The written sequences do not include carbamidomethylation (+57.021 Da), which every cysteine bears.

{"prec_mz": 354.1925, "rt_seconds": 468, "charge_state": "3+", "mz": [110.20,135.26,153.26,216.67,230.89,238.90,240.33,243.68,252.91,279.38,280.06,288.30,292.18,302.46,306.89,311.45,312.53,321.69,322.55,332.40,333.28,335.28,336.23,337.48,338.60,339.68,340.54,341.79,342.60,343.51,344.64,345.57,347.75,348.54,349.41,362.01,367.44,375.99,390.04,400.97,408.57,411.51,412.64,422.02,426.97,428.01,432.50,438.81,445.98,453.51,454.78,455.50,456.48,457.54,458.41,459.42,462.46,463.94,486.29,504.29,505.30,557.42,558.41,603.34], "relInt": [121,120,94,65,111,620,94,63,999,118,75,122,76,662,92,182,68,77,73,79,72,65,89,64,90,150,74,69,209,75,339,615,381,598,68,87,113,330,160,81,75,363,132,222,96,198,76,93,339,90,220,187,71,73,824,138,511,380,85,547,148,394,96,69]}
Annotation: y1 +K(+6.02) 153.26, y2 +S 240.33, y3 +A 311.45, y4 +F 458.41, y5 +V 557.42, y5^2 279.38, y6^2 +H 347.75, y9^2 +GAT 462.46, b5 504.29, b5^2 252.91, b6 +V 603.34, b6^2 302.46, b7^2 +F 375.99, b8^2 +A 411.51, b9^2 +S 454.78, y1-18 135.26, imm. H 110.20, y4 13C 459.42, b5 13C 505.30, y5 13C 558.41
Rank 1: HGATHVFASK(+6.02) [very strong]
Modifications: a heavy SILAC label on K10 | Molecular formula: C41[13C]6H71N15O13 | Calculated mass: 1059.5557 Da | Precursor error: -0.0 ppm | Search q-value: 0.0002 | Measured neutral mass: 1059.556 Da | Residues the ladder does not order: G2-T4

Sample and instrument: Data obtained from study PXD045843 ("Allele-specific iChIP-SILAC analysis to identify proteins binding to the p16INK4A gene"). Sample source (organism): Homo sapiens. Sample details: strain: HCT116; material: cells; treatment: anti-FLAG immunoprecipitation (iChIP of p16INK4A locus). The digestion used trypsin. The measurements used LTQ Orbitrap Velos as the mass spectrometer and CID for fragmentation. Fragment masses are of low resolution, good to about 0.5 m/z.